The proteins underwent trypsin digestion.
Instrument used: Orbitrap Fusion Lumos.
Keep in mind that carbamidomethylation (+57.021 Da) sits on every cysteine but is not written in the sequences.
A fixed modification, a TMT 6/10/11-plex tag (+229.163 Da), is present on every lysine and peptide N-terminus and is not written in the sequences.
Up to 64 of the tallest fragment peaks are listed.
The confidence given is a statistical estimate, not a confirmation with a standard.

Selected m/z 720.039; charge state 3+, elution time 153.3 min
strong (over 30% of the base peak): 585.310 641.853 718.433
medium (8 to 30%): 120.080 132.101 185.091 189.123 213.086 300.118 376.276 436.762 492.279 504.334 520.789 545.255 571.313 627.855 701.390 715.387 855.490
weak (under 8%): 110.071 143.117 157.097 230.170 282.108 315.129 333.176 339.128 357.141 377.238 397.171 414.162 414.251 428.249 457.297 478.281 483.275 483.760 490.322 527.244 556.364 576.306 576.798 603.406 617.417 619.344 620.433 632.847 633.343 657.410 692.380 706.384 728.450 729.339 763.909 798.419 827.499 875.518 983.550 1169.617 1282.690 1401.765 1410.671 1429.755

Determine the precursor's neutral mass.
2157.095 Da, the result of (m/z minus 1.00728) times 3.

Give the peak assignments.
{"y1+": 132.10, "y2+": 189.12, "y4+": 333.18, "y6+": 545.26, "y8+": 729.34, "b1+": 377.24, "b2+": 490.32, "b3+": 603.41, "b4+": 718.43, "b5+": 855.49, "b5++": 428.25, "b6+": 983.55, "b6++": 492.28, "b7++": 520.79, "b8+": 1169.62, "b8++": 585.31, "b9+": 1282.69, "b9++": 641.85, "b10+": 1429.76, "b10++": 715.39, "b11++": 763.91, "y6-H2O+": 527.24, "b6-H2O++": 483.28, "b6-NH3++": 483.76, "b8-H2O++": 576.31, "b8-NH3++": 576.80, "b9-H2O++": 632.85, "b9-NH3++": 633.34, "b10-H2O++": 706.38, "b12-H2O++": 798.42, "a5+": 827.50, "a10+": 1401.77, "PS-CO internal": 157.10, "PS internal": 185.09, "PD internal": 213.09, "SPD-H2O internal": 282.11, "SPD internal": 300.12, "QGE internal": 315.13, "PDSG internal": 357.14, "PSPD internal": 397.17, "PDSGG internal": 414.16, "imm(H)": 110.07, "imm(F)": 120.08, "intact tag": 230.17}

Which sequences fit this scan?
FLLDHQGELFPSPDSGGL
Estimated probability: 99%

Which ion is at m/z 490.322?
m/z 490.322 corresponds to b2+, i.e. the first 2 residues (FL), charge 1+.

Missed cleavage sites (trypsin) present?
None.

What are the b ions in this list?
b1, b2, b3, b4, b5, b6, b7, b8, b9, b10 and b11.